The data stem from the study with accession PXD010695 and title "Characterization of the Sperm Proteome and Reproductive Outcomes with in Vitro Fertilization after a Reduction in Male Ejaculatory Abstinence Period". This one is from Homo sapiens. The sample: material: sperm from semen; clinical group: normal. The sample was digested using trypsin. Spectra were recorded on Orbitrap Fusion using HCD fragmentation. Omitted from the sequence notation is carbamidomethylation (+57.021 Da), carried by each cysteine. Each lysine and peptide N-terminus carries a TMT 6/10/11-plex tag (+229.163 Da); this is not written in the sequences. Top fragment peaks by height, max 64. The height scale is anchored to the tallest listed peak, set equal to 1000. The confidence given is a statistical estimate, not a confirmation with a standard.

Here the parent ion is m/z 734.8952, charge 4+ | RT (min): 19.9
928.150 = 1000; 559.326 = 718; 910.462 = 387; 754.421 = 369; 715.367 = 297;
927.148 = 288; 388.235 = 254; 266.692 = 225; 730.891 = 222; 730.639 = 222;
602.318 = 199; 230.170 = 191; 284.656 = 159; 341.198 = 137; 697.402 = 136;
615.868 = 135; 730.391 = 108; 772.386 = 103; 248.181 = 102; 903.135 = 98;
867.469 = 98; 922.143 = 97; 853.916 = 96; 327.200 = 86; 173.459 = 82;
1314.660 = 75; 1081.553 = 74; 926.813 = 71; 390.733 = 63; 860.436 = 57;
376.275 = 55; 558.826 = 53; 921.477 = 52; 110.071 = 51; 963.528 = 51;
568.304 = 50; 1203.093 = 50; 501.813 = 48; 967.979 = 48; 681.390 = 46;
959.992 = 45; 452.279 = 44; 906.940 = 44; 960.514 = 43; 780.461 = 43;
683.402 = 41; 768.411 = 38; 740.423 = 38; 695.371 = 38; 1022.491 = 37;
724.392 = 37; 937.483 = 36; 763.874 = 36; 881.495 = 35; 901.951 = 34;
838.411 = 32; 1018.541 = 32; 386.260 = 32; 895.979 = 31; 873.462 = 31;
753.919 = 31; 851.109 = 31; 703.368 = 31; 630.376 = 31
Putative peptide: GVCKVDLYNPEGQQDQDRK [0.99]
Formula: C117[13C]12H209N32[15N]3O40S; Calculated monoisotopic mass: 2935.5430 Da; Mass error: +2.9 ppm; Intensity explained: 59%; Bond coverage: 13 of 18; Protein's organism: Homo sapiens; Residues whose order the peaks leave open: G1-V2, C3-K4, P10-E11, Q14-D15, Q16-D17
Peak annotations:
928.150 = 1000 <?>; 559.326 = 718 <b6++>; 910.462 = 387 <y13++>; 754.421 = 369 <b9++>; 715.367 = 297 <y10++>;
927.148 = 288 <?>; 388.235 = 254 <y4++>; 266.692 = 225 <y2++>; 730.891 = 222 <precursor-NH3++++ 13C>; 730.639 = 222 <precursor-NH3++++>;
602.318 = 199 <y8++>; 230.170 = 191 <intact tag>; 284.656 = 159 <?>; 341.198 = 137 <?>; 697.402 = 136 <b8++>;
615.868 = 135 <b7++>; 730.391 = 108 <precursor-H2O++++>; 772.386 = 103 <y11++>; 248.181 = 102 <?>; 903.135 = 98 <?>;
867.469 = 98 <b11++>; 922.143 = 97 <?>; 853.916 = 96 <y12++>; 327.200 = 86 <?>; 173.459 = 82 <?>;
1314.660 = 75 <y9-H2O>; 1081.553 = 74 <b15++>; 926.813 = 71 <?>; 390.733 = 63 <?>; 860.436 = 57 <?>;
376.275 = 55 <y1>; 558.826 = 53 <?>; 921.477 = 52 <?>; 110.071 = 51 <?>; 963.528 = 51 <?>;
568.304 = 50 <?>; 1203.093 = 50 <b17++>; 501.813 = 48 <b5++>; 967.979 = 48 <y14++>; 681.390 = 46 <?>;
959.992 = 45 <?>; 452.279 = 44 <b4++>; 906.940 = 44 <?>; 960.514 = 43 <?>; 780.461 = 43 <?>;
683.402 = 41 <?>; 768.411 = 38 <?>; 740.423 = 38 <?>; 695.371 = 38 <?>; 1022.491 = 37 <?>;
724.392 = 37 <?>; 937.483 = 36 <?>; 763.874 = 36 <y11-NH3++>; 881.495 = 35 <?>; 901.951 = 34 <y13-NH3++>;
838.411 = 32 <?>; 1018.541 = 32 <y6>; 386.260 = 32 <b2>; 895.979 = 31 <b12++>; 873.462 = 31 <y5-NH3>;
753.919 = 31 <?>; 851.109 = 31 <y17+++>; 703.368 = 31 <?>; 630.376 = 31 <y3-NH3>